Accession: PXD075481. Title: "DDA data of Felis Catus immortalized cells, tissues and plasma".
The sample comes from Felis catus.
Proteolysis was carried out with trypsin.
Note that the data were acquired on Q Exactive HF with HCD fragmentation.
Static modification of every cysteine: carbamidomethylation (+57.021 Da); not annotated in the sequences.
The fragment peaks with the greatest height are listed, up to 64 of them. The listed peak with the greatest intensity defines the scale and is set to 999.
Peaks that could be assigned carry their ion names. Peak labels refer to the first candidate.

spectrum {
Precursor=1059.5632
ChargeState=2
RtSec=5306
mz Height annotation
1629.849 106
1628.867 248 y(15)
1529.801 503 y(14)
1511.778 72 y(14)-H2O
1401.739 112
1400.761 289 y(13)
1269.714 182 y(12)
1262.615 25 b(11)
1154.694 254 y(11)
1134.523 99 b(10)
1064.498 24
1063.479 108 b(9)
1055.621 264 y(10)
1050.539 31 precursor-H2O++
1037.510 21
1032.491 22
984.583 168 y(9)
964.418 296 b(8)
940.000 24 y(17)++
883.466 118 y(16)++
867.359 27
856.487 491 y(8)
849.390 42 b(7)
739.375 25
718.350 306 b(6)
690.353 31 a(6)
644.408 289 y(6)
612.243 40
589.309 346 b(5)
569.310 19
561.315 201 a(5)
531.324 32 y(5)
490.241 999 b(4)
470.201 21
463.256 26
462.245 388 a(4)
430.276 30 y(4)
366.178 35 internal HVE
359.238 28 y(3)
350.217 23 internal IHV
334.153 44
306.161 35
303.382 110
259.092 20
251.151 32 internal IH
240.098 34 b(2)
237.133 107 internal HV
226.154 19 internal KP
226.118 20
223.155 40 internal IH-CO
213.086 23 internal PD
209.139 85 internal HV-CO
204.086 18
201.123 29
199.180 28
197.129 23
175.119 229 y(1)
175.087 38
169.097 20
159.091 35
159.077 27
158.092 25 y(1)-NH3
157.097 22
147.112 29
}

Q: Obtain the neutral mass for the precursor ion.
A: 2117.112 Da, obtained as 2 × (m/z − 1.00728).

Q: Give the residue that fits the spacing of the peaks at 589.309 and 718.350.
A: Between the peaks lies a gap of 129.041, matching glutamate (E), for which the residue mass is 129.043.

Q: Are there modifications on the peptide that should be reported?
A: Yes (cyclisation to pyroglutamate on the N-terminus).

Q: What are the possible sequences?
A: [Gln->pyro-Glu]-QQIHVEMDVAKPDLTAALR
Estimated probability: 0.99

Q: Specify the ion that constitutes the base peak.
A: m/z 490.241 = b(4); the first 4 residues (QQIH), charge 1+.